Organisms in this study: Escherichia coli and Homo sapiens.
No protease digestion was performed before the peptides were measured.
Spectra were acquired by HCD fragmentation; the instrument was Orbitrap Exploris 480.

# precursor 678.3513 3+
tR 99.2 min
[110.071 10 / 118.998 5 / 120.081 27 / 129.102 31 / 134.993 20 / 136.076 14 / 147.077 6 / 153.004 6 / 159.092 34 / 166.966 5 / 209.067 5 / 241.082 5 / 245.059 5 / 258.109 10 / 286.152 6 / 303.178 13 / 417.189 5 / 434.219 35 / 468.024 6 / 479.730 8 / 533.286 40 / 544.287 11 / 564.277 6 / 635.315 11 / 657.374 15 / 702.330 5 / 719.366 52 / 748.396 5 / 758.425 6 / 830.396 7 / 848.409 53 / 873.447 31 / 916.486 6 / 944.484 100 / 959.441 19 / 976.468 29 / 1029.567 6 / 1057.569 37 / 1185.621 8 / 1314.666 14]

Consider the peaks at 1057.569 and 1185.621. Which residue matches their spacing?
Observed difference: 128.052. Matching residue: glutamine (Q). Residue mass: 128.059.

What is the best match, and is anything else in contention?
1) (pyro)-QVVPHITDAIQEWVMRQ: 90%

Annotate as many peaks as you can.
147.077 y1+
303.178 y2+
434.219 y3+
533.286 y4+
719.366 y5+
848.409 y6+
976.468 y7+
544.287 b5+
657.374 b6+
758.425 b7+
873.447 b8+
944.484 b9+
1057.569 b10+
1185.621 b11+
1314.666 b12+
286.152 y2-NH3+
417.189 y3-NH3+
830.396 y6-H2O+
959.441 y7-NH3+
479.730 y7-H2O++
916.486 a9+
1029.567 a10+
258.109 int QE
564.277 int PHITD
635.315 int PHITDA
110.071 Imm-H
159.092 Imm-W